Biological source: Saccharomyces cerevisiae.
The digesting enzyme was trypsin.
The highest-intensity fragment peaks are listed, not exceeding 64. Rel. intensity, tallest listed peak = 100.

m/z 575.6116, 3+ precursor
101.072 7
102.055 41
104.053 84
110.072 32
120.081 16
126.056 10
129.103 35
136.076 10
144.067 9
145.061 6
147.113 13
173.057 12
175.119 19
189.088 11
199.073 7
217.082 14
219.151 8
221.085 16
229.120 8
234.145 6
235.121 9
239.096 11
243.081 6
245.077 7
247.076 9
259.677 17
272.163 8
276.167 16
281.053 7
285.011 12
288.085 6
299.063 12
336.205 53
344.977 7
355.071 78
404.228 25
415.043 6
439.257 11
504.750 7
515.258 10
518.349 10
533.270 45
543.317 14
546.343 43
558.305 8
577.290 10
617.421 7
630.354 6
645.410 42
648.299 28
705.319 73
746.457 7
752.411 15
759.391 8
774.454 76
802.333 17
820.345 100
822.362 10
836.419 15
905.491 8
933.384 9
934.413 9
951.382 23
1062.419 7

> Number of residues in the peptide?
Peptide length = 15 residues.

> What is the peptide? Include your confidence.
  VVHPIVEMDGDEQTR, near certain

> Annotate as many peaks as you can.
820.345 y7, 104.053 imm M, 774.454 b7, 705.319 y6, 336.205 b3, 533.270 y4, 546.343 b5, 645.410 b6, 102.055 imm E, 110.072 imm H, 648.299 y5, 404.228 y3, 951.382 y8, 175.119 y1, 802.333 y7-H2O, 276.167 y2, 217.082 internal-DE-CO, 173.057 internal-DG, 439.257 internal-PIVE, 515.258 y4-H2O, 518.349 a5, 235.121 internal-HP, 247.076 internal-MD, 933.384 y8-H2O, 905.491 b8, 229.120 internal-VE, 1062.419 y9-H2O, 245.077 internal-DE, 101.072 imm Q, 746.457 a7, 288.085 internal-DGD, 145.061 internal-DG-CO

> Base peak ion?
The ion observed at m/z 820.345 is y7. It represents the last 7 residues (DGDEQTR), charge 1+.

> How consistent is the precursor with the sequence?
-4.0 ppm, based on a calculated m/z of 575.6139.